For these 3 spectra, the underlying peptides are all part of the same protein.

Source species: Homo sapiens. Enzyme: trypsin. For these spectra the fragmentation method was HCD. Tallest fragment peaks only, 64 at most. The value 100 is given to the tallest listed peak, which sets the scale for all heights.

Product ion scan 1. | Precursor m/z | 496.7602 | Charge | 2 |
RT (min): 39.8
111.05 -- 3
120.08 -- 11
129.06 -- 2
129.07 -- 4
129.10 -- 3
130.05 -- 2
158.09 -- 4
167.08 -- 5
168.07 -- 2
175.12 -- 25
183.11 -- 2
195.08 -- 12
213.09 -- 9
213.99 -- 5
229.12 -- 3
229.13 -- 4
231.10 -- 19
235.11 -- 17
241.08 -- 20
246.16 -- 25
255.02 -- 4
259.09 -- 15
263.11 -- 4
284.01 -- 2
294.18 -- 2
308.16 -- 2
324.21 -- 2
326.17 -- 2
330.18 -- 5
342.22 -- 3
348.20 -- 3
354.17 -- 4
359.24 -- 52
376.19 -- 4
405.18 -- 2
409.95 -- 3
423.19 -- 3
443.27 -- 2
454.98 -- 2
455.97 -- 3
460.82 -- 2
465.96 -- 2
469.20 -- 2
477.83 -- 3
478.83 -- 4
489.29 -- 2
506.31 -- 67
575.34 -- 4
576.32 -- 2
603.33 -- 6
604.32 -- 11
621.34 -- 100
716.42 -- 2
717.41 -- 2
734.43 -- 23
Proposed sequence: EELN[+0.9840]FLAR
Certainty: near certain
Next best: none
Marked peaks:
  120.08 imm(F)
  158.09 y1-NH3
  175.12 y1
  229.12 internal-LN[+0.9840]
  229.13 y2-NH3
  231.10 a2
  235.11 internal-N[+0.9840]F-CO
  241.08 b2-H2O
  246.16 y2
  259.09 b2
  263.11 internal-N[+0.9840]F
  342.22 y3-NH3
  354.17 b3-H2O
  359.24 y3
  376.19 internal-LN[+0.9840]F
  469.20 b4-H2O
  489.29 y4-NH3
  506.31 y4
  604.32 y5-NH3
  621.34 y5
  734.43 y6

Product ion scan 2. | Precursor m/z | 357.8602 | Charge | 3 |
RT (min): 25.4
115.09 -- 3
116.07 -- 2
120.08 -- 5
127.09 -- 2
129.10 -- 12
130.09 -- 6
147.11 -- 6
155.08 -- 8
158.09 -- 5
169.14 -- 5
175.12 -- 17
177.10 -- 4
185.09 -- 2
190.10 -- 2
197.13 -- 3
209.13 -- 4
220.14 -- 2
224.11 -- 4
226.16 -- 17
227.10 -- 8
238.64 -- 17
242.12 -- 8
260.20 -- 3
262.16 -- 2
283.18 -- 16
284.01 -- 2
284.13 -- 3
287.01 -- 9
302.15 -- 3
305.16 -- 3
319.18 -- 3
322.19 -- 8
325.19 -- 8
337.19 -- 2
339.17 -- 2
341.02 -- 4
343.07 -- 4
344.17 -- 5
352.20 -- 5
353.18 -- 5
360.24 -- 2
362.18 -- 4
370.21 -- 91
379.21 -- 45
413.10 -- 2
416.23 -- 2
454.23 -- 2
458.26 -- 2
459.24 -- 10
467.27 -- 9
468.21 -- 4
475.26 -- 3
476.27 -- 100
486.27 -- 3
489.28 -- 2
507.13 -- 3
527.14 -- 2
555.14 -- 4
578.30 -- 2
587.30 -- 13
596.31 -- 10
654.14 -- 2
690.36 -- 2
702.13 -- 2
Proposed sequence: KPSGPEPGFR
Certainty: near certain
Next best: none
Marked peaks:
  120.08 imm(F)
  127.09 internal-GP-CO
  155.08 internal-GP
  158.09 y1-NH3
  175.12 y1
  185.09 internal-PS
  209.13 b2-NH3
  224.11 internal-PSG-H2O
  226.16 b2
  227.10 internal-PE
  238.64 y4++
  242.12 internal-PSG
  284.13 internal-GPE
  302.15 internal-PGF
  305.16 y2-NH3
  322.19 y2
  339.17 internal-PSGP
  352.20 b4-H2O
  353.18 b4-NH3
  362.18 y3-NH3
  370.21 b4
  379.21 y3
  458.26 y4-H2O
  459.24 y4-NH3
  467.27 b5
  468.21 internal-PSGPE
  476.27 y4
  578.30 b6-H2O
  587.30 y5-H2O
  596.31 b6

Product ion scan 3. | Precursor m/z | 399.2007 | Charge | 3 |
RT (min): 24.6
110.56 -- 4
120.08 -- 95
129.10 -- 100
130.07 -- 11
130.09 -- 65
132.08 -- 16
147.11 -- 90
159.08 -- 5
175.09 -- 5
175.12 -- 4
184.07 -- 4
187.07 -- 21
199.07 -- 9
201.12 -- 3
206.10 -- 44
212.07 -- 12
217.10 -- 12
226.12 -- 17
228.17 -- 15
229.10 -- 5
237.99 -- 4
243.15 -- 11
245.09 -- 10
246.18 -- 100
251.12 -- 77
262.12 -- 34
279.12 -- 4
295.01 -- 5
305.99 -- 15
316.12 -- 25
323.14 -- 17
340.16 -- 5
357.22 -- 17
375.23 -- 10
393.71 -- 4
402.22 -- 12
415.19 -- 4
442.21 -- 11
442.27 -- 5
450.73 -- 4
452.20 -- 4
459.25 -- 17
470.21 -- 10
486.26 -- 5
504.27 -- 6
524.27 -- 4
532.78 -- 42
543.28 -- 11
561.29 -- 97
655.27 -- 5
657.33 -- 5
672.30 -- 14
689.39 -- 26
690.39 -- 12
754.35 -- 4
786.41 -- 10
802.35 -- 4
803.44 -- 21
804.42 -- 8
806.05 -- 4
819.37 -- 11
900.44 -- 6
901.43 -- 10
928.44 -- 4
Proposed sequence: MFNNKGEEVK
Certainty: near certain
Next best: none
Marked peaks:
  120.08 imm(F)
  129.10 y1-H2O
  130.09 y1-NH3
  147.11 y1
  159.08 internal-GE-CO
  187.07 internal-GE
  228.17 y2-H2O
  229.10 internal-NN
  243.15 internal-NK
  246.18 y2
  251.12 a2
  262.12 internal-FN
  279.12 b2
  316.12 internal-GEE
  357.22 y3-H2O
  375.23 y3
  393.71 y7-NH3++
  402.22 y7++
  415.19 internal-GEEV
  450.73 y8-NH3++
  459.25 y8++
  486.26 y4-H2O
  504.27 y4
  524.27 y9-NH3++
  532.78 y9++
  543.28 y5-H2O
  561.29 y5
  689.39 y6
  786.41 y7-NH3
  803.44 y7
  900.44 y8-NH3

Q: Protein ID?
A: Protein OSCP1 (OSCP1, Q8WVF1).

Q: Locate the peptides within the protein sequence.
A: MFNNKGEEVK (218-227), EELNFLAR (294-301), KPSGPEPGFR (310-319).

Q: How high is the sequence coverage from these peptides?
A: 28 of 389 residues, which is 7%.